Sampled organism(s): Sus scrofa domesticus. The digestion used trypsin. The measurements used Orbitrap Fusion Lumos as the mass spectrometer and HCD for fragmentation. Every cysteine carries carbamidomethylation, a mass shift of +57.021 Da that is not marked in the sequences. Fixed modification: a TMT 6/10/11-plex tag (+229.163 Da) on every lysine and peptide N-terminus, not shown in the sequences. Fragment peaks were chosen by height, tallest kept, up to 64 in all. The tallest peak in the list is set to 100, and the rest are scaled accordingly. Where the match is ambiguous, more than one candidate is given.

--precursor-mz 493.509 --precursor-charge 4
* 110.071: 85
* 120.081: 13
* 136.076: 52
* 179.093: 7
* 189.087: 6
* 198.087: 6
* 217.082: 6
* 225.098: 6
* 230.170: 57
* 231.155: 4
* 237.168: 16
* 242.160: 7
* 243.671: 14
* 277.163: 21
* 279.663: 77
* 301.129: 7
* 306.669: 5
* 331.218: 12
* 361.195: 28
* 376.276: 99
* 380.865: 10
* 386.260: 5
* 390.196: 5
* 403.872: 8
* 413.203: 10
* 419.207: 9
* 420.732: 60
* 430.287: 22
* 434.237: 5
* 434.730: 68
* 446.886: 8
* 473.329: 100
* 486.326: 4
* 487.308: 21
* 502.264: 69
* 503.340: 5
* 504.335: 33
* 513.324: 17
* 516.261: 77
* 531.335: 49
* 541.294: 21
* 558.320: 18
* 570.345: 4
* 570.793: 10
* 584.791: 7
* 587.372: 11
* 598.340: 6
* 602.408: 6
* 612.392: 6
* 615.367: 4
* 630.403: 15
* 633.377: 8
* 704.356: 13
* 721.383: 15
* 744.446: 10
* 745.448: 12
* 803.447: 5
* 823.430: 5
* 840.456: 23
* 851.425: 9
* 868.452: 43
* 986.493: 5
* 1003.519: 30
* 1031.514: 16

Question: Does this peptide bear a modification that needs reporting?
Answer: No, there is none to report.

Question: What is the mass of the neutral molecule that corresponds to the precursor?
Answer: Using (m/z − 1.00728) × 4, the mass is 1970.007 Da.

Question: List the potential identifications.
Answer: RGDYFYHSENPK (99%)

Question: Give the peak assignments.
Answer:
473.329  y2
376.276  y1
110.071  imm(H)
516.261  b6(2+)
279.663  b3(2+)
434.730  b5(2+)
230.170  intact tag
136.076  imm(Y)
868.452  b5
1003.519  a6
361.195  b4(2+)
840.456  a5
541.294  b3-17
558.320  b3
237.168  y2(2+)
1031.514  b6
721.383  b4
704.356  b4-17
120.081  imm(F)
587.372  y3
851.425  b5-17
419.207  b8(3+)
301.129  int. YH
584.791  b7(2+)
225.098  int. HS
189.087  int. SE-28
217.082  int. SE
390.196  b7(3+)
803.447  y5
570.345  y3-17
Probable second peptide in the scan: TVTVNTEQK/3 at m/z 493.29, with b2 430.287, y2 504.335, b3 531.335, b4 630.403, y3 633.377, b5 744.446